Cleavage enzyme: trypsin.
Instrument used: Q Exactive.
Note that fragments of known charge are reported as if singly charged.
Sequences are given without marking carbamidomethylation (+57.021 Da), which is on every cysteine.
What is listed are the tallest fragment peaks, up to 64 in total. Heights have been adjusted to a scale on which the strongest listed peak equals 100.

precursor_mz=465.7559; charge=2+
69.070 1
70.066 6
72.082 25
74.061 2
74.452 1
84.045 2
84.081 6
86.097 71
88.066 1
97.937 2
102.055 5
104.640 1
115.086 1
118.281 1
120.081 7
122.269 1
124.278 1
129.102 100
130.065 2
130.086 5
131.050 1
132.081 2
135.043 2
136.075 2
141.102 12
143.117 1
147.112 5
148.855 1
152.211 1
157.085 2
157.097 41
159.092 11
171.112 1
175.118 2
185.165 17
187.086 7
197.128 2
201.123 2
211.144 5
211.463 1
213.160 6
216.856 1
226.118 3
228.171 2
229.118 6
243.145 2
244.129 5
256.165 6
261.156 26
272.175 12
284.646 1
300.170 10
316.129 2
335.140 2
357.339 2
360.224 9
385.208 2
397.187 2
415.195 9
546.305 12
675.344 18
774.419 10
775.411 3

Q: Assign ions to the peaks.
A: 129.10: a1, 86.10: L/I immonium, 157.10: b1, 261.16: y2, 72.08: V immonium, 675.34: y5, 546.31: y4, 159.09: W immonium, 774.42: y6, 360.22: y3, 415.20: int. VEW, 256.17: b2, 229.12: int. VE, 84.08: K-NH3 immonium, 130.09: y1-NH3, 147.11: y1, 102.06: E immonium, 244.13: y2-NH3, 316.13: int. EW, 84.05: E-H2O immonium, 201.12: int. VE-CO, 385.21: b3, 243.15: y2-H2O, 397.19: int. VEW-H2O, 228.17: a2

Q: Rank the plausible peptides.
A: [Carbamyl]-IVEWVNK - 0.90